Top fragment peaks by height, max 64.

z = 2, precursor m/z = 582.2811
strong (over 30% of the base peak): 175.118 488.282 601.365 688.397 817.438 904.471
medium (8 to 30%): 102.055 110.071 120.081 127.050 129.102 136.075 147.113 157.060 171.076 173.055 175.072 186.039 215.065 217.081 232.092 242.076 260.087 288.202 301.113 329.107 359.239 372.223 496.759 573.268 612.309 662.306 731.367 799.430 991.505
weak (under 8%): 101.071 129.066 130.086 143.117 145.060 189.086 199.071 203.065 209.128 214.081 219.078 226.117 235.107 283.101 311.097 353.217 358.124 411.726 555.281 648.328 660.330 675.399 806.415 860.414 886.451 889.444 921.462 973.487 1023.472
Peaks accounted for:
  688.397 y6
  904.471 y8
  817.438 y7
  488.282 y4
  601.365 y5
  175.118 y1
  173.055 b2
  991.505 y9
  102.055 imm. E
  359.239 y3
  260.087 b3
  157.060 internal SS-18
  217.081 internal SE
  573.268 p-18^2
  175.072 internal SS
  288.202 y2
  242.076 b3-18
  329.107 b4-18
  799.430 y7-18
  232.092 a3
  199.071 internal SE-18
  145.060 a2
  189.086 internal SE-28
  203.065 internal N[Deamidated]S
  973.487 y9-18
Proposed sequence: GN[Deamidated]SSESIEAIR
Confidence in the match: 99%
Modified residues: deamidation on N2
Theoretical neutral mass: 1162.5466 Da
Cleavages seen: 9 of 10
Source protein: Dynamin-like GTPase OPA1, mitochondrial (OPA1, O60313)
Protein positions: 506-516
Taxon: Homo sapiens
Precursor neutral mass: 1162.548 Da
Order taken from the database: G1-N2

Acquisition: Species: Homo sapiens. Experimental condition: fraction: 03. For digestion, trypsin was used. Spectra were acquired by HCD fragmentation.